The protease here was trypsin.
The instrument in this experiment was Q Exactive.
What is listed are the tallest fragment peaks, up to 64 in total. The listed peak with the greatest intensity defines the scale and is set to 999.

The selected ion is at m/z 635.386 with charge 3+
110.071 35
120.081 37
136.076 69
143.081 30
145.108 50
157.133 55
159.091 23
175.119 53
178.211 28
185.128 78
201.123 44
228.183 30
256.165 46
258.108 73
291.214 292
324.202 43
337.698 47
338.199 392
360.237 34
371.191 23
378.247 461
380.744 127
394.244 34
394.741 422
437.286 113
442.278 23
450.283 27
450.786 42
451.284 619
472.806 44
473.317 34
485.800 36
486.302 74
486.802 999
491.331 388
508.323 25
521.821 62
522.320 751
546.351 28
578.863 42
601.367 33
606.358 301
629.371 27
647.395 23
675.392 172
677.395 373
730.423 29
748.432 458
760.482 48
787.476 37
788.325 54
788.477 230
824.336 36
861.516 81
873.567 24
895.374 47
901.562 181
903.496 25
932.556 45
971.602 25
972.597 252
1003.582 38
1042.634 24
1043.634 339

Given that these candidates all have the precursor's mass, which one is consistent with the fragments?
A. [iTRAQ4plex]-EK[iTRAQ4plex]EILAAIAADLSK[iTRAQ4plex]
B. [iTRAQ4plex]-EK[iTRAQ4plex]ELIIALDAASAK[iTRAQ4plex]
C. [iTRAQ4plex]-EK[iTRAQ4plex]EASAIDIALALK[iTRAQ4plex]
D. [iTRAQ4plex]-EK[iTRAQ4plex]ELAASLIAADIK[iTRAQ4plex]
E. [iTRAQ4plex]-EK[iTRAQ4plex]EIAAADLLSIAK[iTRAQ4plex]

A, sequence [iTRAQ4plex]-EK[iTRAQ4plex]EILAAIAADLSK[iTRAQ4plex]. Compare the matched b and y ions: 21 for A, 9 for B, 4 for C, 6 for D and 6 for E.

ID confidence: firm
Assigned peaks: y1 291.214 | y2 378.247 | y3 491.331 | y4 606.358 | y5 677.395 | y6 748.432 | y7 861.516 | y8 932.556 | y9 1003.582 | b2 546.351 | b3 675.392 | b3^2+ 338.199 | b4 788.477 | b4^2+ 394.741 | b5 901.562 | b5^2+ 451.284 | b6 972.597 | b6^2+ 486.802 | b7 1043.634 | b7^2+ 522.320 | b8^2+ 578.863 | y2-18 360.237 | y3-18 473.317 | y6-18 730.423 | b5-18^2+ 442.278 | a3 647.395 | a4 760.482 | a5 873.567 | AA internal 143.081 | LA-28 internal 157.133 | LA internal 185.128 | LS internal 201.123 | LAA internal 256.165 | AAD internal 258.108 | IAAD internal 371.191 | intact tag 145.108